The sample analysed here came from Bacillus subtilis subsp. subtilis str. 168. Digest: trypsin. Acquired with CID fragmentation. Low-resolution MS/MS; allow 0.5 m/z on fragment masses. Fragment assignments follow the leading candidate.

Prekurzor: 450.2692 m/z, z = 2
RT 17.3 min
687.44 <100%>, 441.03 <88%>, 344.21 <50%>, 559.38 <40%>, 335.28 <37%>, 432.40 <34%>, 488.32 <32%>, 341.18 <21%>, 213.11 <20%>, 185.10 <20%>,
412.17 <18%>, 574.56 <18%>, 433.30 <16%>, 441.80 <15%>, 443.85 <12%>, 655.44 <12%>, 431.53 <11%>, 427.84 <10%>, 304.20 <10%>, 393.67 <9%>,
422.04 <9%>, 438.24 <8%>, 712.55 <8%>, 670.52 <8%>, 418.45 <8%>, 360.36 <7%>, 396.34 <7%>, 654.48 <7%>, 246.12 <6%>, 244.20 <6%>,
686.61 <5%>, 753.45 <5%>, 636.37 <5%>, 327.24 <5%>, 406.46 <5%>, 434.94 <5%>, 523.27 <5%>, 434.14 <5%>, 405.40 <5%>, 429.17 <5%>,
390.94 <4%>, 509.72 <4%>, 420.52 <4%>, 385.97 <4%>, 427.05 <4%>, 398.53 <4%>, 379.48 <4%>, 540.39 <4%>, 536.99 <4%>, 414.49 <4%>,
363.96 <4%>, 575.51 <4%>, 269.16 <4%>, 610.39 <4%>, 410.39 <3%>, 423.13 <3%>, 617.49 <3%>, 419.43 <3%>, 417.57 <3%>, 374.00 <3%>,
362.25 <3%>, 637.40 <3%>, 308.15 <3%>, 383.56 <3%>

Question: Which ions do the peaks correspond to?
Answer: a2 at 185.10, b2 at 213.11, y2 at 246.12, b3 at 341.18, y7^2 at 344.21, y3 at 360.36, y8^2 at 393.67, b4 at 412.17, y4 at 431.53, p-H2O^2 at 441.03, y5 at 488.32, b6-NH3 at 523.27, b6 at 540.39, y6 at 559.38, b7-H2O at 636.37, b7 at 654.48, y7 at 687.44, b8 at 753.45

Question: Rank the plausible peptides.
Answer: LVQAGANVK, firm